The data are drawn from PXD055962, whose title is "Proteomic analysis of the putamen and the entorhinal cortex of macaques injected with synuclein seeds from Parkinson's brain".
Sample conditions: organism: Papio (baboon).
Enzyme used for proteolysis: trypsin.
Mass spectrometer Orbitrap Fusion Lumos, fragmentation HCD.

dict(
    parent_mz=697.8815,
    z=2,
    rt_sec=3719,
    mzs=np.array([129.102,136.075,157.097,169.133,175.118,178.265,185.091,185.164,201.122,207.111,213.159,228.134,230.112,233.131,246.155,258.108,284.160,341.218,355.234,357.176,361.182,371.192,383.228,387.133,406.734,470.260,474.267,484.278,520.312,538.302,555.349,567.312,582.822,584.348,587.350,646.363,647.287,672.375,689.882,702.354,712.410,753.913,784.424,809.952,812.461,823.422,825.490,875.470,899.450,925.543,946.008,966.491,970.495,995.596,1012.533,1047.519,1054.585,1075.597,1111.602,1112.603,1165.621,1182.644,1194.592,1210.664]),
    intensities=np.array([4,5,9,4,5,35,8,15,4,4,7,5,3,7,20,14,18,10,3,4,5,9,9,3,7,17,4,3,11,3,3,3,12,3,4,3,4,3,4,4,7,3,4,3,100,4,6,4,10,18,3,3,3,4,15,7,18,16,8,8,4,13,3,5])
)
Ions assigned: 520.312 y4; 784.424 y6 +YT; 899.450 y7 +D; 1012.533 y8 +I; 1111.602 y9 +V; 1210.664 y10 +V; 185.091 b2 +SP; 284.160 b3 +V; 383.228 b4 +V; 129.102 y1-H2O; 157.097 a2; 355.234 a4; 136.075 Y immonium; 1112.603 y9 iso1
Likeliest peptide: SPVVIDYTPYLK (99%)
Modifications: none; Molecular formula: C67H103N13O19; Bonds covered: 6 of 11; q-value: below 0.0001; Neutral mass: 1393.748 Da
Probably mixed in: IVQELPQLLDAR, 2+, precursor 697.90. Ions: 175.118 y1; 213.159 b2; 246.155 y2; 341.218 b3; 361.182 y3; 470.260 b4; 474.267 y4; 587.350 y5; 812.461 y7; 925.543 y8; 1054.585 y9; 1182.644 y10